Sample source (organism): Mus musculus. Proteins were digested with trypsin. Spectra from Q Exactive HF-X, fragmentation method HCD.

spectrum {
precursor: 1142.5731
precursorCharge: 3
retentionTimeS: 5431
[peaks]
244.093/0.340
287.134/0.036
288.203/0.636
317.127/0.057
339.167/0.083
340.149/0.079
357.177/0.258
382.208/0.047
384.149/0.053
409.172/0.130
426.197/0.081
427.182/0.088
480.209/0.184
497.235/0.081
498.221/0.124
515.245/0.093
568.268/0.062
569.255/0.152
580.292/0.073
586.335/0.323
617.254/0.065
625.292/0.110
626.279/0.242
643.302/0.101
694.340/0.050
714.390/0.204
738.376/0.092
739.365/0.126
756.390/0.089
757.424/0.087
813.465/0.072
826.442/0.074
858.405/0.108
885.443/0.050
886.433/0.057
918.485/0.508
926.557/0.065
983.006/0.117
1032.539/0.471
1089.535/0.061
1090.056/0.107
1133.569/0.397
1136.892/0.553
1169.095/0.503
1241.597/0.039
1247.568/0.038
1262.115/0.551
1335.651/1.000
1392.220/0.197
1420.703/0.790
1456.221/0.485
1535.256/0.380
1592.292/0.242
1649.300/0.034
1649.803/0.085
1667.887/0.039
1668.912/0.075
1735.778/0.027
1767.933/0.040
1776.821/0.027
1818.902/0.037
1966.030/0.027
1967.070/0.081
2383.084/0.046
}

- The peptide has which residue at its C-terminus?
  Arginine [R].

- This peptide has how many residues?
  The peptide is 32 residues long.

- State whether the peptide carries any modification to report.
  No, none.

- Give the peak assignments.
  244.093: b2+
287.134: int(SAAG)
288.203: y2+
339.167: b3-H2O+
340.149: b3-NH3+
357.177: b3+
426.197: b4-H2O+
427.182: b4-NH3+
497.235: b5-H2O+
498.221: b5-NH3+
515.245: b5+
568.268: b6-H2O+
569.255: b6-NH3+
625.292: b7-H2O+
626.279: b7-NH3+
643.302: b7+
738.376: b8-H2O+
739.365: b8-NH3+
756.390: b8+
757.424: y6+
826.442: y15++
885.443: b9-H2O+
886.433: b9-NH3+
918.485: y17++
983.006: y18++
1032.539: y19++
1089.535: b10+
1090.056: y20++
1133.569: y21++
1136.892: precursor-NH3+++
1169.095: y22++
1262.115: y23++
1335.651: y24++
1392.220: y25++
1420.703: y26++
1456.221: y27++
1535.256: y29++
1649.300: y31++
1649.803: y31++ 13C

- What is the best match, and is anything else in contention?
  * QDLSAAGIFWASDVEPSPLNLSSGPEPTRDIR [99%]